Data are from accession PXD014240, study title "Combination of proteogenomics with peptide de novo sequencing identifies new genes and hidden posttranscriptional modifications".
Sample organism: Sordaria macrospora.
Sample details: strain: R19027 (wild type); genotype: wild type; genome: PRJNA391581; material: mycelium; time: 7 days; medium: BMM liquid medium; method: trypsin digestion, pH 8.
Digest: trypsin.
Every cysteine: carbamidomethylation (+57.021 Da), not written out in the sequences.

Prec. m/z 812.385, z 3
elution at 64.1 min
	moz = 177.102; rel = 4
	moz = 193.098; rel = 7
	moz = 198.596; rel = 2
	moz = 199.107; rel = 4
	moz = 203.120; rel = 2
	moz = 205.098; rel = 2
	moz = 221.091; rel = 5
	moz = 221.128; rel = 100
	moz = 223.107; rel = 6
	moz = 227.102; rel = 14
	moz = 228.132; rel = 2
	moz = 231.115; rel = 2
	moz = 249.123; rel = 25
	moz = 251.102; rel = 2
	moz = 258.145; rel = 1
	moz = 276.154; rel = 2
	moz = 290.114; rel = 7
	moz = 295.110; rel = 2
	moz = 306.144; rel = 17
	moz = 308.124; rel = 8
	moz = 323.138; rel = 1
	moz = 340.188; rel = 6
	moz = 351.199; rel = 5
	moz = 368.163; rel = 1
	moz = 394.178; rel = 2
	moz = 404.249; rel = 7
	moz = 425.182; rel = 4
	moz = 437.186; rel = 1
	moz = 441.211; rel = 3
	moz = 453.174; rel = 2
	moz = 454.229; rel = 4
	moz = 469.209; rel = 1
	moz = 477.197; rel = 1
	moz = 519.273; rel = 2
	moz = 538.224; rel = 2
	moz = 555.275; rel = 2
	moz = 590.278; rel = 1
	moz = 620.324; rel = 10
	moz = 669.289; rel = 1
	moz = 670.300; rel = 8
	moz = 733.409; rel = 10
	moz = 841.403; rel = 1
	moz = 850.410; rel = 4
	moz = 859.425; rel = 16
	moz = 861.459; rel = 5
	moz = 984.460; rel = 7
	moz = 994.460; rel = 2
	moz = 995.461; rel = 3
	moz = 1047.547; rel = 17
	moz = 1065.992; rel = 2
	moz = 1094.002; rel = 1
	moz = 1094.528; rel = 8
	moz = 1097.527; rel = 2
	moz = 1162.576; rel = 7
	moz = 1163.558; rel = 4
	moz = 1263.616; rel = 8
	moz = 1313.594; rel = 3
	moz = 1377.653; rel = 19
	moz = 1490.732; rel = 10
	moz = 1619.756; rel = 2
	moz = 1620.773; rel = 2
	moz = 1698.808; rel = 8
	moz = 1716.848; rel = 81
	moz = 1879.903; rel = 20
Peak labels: 177.102: int. FG-CO; 193.098: int. GY-CO; 199.107: int. PE-CO; 205.098: int. FG; 221.091: int. GY; 221.128: a2; 223.107: int. YS-CO; 227.102: int. PE; 228.132: int. LN; 231.115: b2-H2O; 249.123: b2; 251.102: int. YS; 258.145: y2-H2O; 276.154: y2; 290.114: int. GYS-H2O; 306.144: b3; 308.124: int. GYS; 340.188: int. PEL; 404.249: y3; 441.211: a4; 454.229: int. PELN; 469.209: b4; 477.197: int. SYPE; 519.273: y4; 538.224: b5-H2O; 555.275: int. PELNT; 620.324: y5; 670.300: int. PELNTD; 733.409: y6; 850.410: y14-NH3(2+); 861.459: y7; 1047.547: y8; 1094.002: y18(2+); 1162.576: y9; 1263.616: y10; 1377.653: y11; 1490.732: y12; 1698.808: y14-H2O; 1716.848: y14; 1879.903: y15
Likeliest peptide: TFGYSYPELNTDWQITDKEK - almost certain
Calculated monoisotopic mass: 2434.1329 Da | Share of listed intensity explained: 85% | Bond coverage: 16 of 19 | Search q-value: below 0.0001 | Species: Sordaria macrospora | Observed mass: 2434.133 Da | Order not fixed by the main ion series: T1-F2, P7-E8, E19-K20